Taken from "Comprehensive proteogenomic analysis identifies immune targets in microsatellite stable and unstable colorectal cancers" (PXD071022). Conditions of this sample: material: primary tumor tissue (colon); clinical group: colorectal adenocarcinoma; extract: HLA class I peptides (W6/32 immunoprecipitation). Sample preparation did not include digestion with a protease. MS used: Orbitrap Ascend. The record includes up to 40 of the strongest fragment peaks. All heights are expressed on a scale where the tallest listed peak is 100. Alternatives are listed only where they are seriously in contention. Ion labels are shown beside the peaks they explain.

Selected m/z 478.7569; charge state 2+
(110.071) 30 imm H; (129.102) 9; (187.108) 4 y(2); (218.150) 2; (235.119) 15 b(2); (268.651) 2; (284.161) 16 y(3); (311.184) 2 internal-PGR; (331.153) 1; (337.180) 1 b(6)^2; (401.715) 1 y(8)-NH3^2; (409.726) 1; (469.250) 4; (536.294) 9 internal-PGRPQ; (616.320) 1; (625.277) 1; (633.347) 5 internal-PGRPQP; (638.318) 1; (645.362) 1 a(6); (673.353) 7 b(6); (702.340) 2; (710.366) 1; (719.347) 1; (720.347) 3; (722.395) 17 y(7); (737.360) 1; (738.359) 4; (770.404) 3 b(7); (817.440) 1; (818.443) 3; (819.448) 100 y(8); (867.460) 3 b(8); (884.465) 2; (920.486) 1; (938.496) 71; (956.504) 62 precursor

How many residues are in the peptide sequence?
Peptide length = 9 residues.

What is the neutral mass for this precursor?
Mass (neutral) 955.499 Da, computed as (m/z − 1.00728) × 2.

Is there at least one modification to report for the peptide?
None.

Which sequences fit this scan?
{"HPGRPQPPA": "very strong, 99%"}

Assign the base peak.
m/z 819.448 represents y(8), namely the last 8 residues (PGRPQPPA), charge 1+.